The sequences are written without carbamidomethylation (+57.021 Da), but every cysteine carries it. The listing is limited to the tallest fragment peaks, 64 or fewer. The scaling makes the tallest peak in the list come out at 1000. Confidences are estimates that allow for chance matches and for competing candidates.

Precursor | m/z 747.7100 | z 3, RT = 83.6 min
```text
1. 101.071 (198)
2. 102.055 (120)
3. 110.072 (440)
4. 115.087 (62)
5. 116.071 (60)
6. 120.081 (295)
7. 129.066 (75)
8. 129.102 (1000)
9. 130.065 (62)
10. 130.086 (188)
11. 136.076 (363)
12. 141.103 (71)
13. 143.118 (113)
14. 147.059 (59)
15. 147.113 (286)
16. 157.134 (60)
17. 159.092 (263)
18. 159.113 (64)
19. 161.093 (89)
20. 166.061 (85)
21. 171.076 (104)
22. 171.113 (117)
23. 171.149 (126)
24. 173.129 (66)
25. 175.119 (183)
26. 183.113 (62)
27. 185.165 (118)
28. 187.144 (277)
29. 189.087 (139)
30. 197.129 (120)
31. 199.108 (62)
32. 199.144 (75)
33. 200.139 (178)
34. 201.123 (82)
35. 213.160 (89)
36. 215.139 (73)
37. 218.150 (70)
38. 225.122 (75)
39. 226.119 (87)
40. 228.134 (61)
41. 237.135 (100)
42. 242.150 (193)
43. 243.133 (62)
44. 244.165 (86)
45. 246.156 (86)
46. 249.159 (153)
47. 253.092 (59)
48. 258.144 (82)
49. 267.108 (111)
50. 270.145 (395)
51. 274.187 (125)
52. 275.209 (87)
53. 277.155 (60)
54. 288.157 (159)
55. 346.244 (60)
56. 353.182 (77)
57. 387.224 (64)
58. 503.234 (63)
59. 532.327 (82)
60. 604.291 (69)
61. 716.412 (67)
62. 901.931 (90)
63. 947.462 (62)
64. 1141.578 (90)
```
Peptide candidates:
#1 TSVVVGTWNQEEHIEWAKK (90%)
PTMs: none
Molecular formula: C101H153N27O31
Calculated mass: 2240.1226 Da
Backbone bonds with an ion: 7 of 18
Source protein: Endoplasmic reticulum lectin 1 (ERLEC1, Q96DZ1)
Neutral mass: 2240.108 Da
Order not fixed by the main ion series: T1-S2, V5-E15
Ion assignments:
- y1-H2O+, 129.102
- immonium H, 110.072
- b3-H2O+, 270.145
- y1+, 147.113
- immonium W, 159.092
- immonium Q, 101.071
- y1-NH3+, 130.086
- b3+, 288.157
- b2+, 189.087
- immonium E, 102.055
- b2-H2O+, 171.076
- a2+, 161.093
- y2+, 275.209
- internal-VGT, 258.144
- y4+, 532.327
- b4+, 387.224
- y3+, 346.244

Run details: The sample analysed here came from Homo sapiens. Protein cleavage by trypsin. Peptide fragmentation: HCD.